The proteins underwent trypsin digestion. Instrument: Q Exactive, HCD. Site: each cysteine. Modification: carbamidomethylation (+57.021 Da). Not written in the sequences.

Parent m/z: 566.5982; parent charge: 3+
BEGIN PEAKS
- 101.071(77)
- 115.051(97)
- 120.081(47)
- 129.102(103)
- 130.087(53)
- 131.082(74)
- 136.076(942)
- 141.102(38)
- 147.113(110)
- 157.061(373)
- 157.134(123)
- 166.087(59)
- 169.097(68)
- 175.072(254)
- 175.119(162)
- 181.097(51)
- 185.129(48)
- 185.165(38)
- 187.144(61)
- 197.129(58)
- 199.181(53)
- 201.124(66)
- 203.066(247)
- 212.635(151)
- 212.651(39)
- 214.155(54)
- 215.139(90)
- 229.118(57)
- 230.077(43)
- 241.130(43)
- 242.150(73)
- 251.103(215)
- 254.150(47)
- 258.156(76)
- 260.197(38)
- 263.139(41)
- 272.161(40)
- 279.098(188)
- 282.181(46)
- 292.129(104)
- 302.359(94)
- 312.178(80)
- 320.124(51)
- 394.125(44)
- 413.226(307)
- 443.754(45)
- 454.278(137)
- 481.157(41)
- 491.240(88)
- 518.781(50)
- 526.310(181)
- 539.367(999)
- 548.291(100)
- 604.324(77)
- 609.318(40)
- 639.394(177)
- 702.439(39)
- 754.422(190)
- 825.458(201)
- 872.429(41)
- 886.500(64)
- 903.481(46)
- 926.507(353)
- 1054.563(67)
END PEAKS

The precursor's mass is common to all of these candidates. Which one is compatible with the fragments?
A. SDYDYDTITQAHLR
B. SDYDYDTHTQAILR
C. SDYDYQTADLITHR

Choice C, SDYDYQTADLITHR. In terms of matched b and y ions, the counts are 5 for A, 5 for B and 12 for C.

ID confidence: secure
Peak labels:
imm Q	101.071
imm Y	136.076
a2	175.072
y1	175.119
int(IT-CO)	187.144
int(IT-H2O)	197.129
int(DL-CO)	201.124
b2	203.066
int(IT)	215.139
int(DL)	229.118
int(DY-CO)	251.103
int(DY)	279.098
int(YQ)	292.129
y2	312.178
int(DYD)	394.125
y3	413.226
b4	481.157
y9-H2O++	518.781
y4	526.310
y10++	609.318
y5	639.394
y6	754.422
y7	825.458
y8	926.507
y9	1054.563